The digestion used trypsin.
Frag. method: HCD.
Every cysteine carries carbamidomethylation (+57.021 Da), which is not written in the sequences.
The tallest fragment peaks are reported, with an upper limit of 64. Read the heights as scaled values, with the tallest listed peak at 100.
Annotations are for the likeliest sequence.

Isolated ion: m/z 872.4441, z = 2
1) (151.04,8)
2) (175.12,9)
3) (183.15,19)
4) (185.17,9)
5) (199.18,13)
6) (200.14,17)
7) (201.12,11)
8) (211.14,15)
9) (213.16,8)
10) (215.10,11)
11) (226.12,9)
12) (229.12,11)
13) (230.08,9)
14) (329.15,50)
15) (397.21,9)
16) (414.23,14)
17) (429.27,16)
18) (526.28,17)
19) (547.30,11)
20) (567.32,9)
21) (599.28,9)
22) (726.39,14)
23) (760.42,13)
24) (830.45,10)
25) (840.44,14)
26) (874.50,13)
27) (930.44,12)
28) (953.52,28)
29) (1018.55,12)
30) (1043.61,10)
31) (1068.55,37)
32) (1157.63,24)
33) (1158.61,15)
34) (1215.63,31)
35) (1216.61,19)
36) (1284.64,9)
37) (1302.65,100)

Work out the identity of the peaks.
| m/z | ion |
|---|---|
| 175.12 | y1 |
| 526.28 | y4 |
| 726.39 | y6 |
| 840.44 | y7 |
| 953.52 | y8 |
| 1068.55 | y9 |
| 1215.63 | y10 |
| 1302.65 | y11 |
| 215.10 | b2 |
| 329.15 | b3 |
| 1284.64 | y11-H2O |
| 201.12 | internal-IS |
| 229.12 | internal-DL |

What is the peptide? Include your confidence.
VDNISFDLNSIGFFR
Confidence: confident

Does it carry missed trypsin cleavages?
Zero.